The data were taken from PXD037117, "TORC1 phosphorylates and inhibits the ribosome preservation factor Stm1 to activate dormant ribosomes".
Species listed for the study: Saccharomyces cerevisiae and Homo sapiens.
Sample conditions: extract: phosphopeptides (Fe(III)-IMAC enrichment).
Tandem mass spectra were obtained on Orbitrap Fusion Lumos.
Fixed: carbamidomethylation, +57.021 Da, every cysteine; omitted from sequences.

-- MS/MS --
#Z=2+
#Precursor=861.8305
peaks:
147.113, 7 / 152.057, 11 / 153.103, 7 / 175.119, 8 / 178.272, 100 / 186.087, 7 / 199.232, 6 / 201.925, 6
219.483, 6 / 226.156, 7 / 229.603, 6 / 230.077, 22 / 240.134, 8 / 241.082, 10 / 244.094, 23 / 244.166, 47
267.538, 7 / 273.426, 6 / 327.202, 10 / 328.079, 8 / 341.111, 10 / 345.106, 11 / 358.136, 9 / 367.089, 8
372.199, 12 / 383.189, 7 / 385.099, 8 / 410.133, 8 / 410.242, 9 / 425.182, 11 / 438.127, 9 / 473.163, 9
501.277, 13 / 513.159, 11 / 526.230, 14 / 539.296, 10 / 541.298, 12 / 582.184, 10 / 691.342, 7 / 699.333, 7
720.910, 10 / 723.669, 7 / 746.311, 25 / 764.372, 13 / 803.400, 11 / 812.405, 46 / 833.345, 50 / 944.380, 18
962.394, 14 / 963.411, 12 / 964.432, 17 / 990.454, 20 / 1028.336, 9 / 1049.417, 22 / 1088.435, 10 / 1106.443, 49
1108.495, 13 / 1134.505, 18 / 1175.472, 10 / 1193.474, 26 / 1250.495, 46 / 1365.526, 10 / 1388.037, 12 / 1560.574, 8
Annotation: y1 (147.11) | y2-H2O (226.16) | int DN (230.08) | b3 (244.09) | y2 (244.17) | y3-H2O (327.20) | b4-NH3 (341.11) | int DND (345.11) | b4 (358.14) | b5 (473.16) | b6-NH3 (513.16) | y6 (746.31) | y7 (833.35) | y8-H2O (944.38) | y8 (962.39) | y8 isotope (963.41) | y9 (1049.42) | y10-H2O (1088.44) | y10 (1106.44) | y11-H2O (1175.47) | y11 (1193.47) | y12 (1250.50) | y13 (1365.53)
Sequence: GADNDGSGSESGY[Phospho]TTPK 0.80; GADNDGSGSESGYTT[Phospho]PK 0.15
Observed mass: 1721.646 Da